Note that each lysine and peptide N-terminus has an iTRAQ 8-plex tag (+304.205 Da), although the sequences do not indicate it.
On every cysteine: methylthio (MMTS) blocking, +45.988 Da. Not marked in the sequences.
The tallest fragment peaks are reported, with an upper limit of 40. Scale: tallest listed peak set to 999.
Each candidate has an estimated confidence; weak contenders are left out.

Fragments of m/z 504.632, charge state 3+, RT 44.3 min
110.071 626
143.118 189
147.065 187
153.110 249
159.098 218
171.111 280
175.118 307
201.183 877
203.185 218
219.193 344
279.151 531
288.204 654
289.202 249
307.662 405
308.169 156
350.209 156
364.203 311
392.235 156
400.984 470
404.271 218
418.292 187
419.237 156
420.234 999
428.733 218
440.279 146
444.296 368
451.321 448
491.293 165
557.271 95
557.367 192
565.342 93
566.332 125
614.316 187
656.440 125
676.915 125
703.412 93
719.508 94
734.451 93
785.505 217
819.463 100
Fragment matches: y1 +R 175.118 | y4 +GLV 444.296 | y5 +L 557.367 | y6 +V 656.440 | b1 +D 420.234 | b2++ +H 279.151 | b3 +G 614.316 | b3++ 307.662 | b4++ +L 364.203 | a1 392.235 | internal-HGL 308.169 | imm H 110.071
Shortlist:
1. DHGLEVLGLVR | 99%
Elemental formula: C60[13C]7H114N19[15N]O19
Monoisotopic mass: 1510.8774 Da
Share of listed intensity explained: 40%
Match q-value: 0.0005
Precursor neutral mass: 1510.874 Da

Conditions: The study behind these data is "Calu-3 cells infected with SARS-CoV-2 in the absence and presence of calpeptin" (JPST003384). Sample: Homo sapiens. Conditions of this sample: strain: Calu-3; material: cells. Digest: trypsin. Spectrometer: TripleTOF 5600.